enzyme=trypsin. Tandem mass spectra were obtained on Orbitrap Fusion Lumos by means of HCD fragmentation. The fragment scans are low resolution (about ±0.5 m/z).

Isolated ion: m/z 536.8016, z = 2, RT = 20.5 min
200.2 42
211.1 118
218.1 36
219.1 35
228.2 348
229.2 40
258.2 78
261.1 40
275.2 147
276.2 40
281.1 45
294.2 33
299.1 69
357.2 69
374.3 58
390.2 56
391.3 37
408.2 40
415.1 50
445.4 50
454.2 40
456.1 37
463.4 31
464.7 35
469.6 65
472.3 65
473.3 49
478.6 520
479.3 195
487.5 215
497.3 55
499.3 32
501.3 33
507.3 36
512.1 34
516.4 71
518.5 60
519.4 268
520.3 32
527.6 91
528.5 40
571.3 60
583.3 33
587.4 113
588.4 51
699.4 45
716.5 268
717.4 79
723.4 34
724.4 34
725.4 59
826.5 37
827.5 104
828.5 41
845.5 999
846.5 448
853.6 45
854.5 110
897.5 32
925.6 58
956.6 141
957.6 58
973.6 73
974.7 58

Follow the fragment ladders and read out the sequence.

The neutral mass is 1071.589 Da for the 2+ precursor at m/z 536.8016.

From a start of water plus a proton (19.018), the y ions read from the C-terminal end:
y2 275.2: +256.2 = tentatively K/Q + K/Q
y3 374.3: +99.1 = V
y4 445.4: +71.1 = A
y5 516.4: +71.0 = A
y6 587.4: +71.0 = A
y7 716.5: +129.1 = E
y8 845.5: +129.0 = E
y9 973.6: +128.1 = K/Q
Last y -> MH+ (whole peptide): 99.0 = V

b series | from N-terminus | start H+ (1.007):
b2 228.2: +227.2 = a gap, perhaps A + R, or K/Q + V, or L/I + N
b3 357.2: +129.0 = E
b(n) 699.4: +342.2 = a gap, perhaps R + W
Remaining mass between the last b ion and MH+ - H2O: 355.2 = a stretch that the mass alone does not identify

Result: V(K/Q)EEAAAV[256.2], incomplete where a mass is shown.

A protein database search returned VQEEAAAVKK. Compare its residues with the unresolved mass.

Gap 256.2 -> KK (256.190)
Calculated mass 1071.592 Da; observed 1071.589 Da.

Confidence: confident
Identified fragments:
ion	m/z
y(2)	275.2
y(3)	374.3
y(4)	445.4
y(5)	516.4
y(6)	587.4
y(7)	716.5
y(8)	845.5
y(9)	973.6
y(9)^2	487.5
b(2)	228.2
b(3)	357.2
b(7)	699.4
y(2)-17	258.2
y(8)-18	827.5
y(9)-17	956.6
y(9)-18^2	478.6
b(2)-17	211.1
a(2)	200.2
prec-18^2	527.6
y(6) iso1	588.4
y(7) iso1	717.4
y(8) iso1	846.5
y(9)-17 iso1	957.6
y(9) iso1	974.7